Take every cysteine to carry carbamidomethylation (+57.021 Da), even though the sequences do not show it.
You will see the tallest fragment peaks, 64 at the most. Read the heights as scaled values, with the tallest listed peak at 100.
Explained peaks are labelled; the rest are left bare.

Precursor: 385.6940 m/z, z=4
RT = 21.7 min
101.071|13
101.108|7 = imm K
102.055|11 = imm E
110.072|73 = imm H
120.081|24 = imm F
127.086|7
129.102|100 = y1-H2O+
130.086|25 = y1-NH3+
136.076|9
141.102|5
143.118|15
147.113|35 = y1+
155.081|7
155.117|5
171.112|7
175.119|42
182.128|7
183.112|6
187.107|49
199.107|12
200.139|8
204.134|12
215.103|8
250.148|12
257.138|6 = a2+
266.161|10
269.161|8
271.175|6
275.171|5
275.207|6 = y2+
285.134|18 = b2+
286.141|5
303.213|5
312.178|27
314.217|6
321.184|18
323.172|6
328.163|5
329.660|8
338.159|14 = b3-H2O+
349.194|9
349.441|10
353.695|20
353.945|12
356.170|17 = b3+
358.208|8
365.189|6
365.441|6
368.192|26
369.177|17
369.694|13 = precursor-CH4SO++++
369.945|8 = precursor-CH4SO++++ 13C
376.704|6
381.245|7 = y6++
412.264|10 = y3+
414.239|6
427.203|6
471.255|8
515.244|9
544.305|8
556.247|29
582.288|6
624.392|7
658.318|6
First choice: HFAM[Oxidation]EM[Oxidation]HIVHKK
ID confidence: near certain
Modified residues: oxidation on M4 and oxidation on M6 | Formula: C68H106N20O17S2 | Monoisotopic mass: 1538.7486 Da | Precursor mass error: -1.1 ppm | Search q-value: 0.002 | Stretches of unproven order: H1-F2, M4-M6, H7-V9

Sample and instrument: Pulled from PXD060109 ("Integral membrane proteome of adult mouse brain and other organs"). Species of origin: Mus musculus. Sample details: genotype: wild type; material: lung; extract: integral membrane fraction (carbonate-extracted); time: adult. Proteolysis was carried out with trypsin.